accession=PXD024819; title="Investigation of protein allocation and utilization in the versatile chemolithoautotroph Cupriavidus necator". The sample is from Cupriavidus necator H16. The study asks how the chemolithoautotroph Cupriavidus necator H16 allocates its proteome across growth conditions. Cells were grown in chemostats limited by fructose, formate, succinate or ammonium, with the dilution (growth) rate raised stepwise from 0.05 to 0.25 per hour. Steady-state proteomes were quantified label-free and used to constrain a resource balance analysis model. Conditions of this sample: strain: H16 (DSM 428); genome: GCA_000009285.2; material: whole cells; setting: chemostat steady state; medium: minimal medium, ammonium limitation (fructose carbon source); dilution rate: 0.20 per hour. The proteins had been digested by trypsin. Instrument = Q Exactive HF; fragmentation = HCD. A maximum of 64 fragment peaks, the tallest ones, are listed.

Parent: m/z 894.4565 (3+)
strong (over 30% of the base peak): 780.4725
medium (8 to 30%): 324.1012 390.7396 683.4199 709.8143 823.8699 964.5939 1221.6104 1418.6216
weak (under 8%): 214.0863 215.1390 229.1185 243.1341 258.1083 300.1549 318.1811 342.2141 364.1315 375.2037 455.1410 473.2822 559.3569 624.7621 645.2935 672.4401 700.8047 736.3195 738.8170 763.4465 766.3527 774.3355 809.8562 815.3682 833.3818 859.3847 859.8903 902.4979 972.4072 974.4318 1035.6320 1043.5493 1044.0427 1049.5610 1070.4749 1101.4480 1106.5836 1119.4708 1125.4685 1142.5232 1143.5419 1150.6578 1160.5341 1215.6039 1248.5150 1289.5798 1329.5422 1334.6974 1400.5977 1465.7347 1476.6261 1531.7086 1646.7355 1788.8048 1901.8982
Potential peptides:
- AVFGFDEAHSVEEIDAALPPLLANR (prob. 99%)
Modified residues: none
Molecular formula: C121H185N31O38
Theoretical neutral mass: 2680.3497 Da
Mass error: -0.7 ppm
Intensity explained: 69%
Bonds covered: 13 of 24
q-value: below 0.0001
Neutral mass: 2680.348 Da
Interpreted peaks:
  780.47 y7
  390.74 y7^2+
  823.87 b15^2+
  1418.62 b13
  683.42 y6
  964.59 y9
  709.81 b13^2+
  1150.66 y11
  1289.58 b12
  1788.80 b17
  763.45 y7-NH3
  1035.63 y10
  1160.53 b11
  1901.90 b18
  342.21 y6^2+
  258.11 internal DAA
  859.89 b16^2+ iso1
  1531.71 b14
  243.13 internal EI
  1142.52 b11-H2O
  645.29 b12^2+
  700.80 b13-H2O^2+
  859.38 b16^2+
  300.15 internal IDA
  375.20 b4
  1646.74 b15
  229.12 internal VE
  215.14 internal EI-CO
  473.28 y4
  318.18 b3
  974.43 b9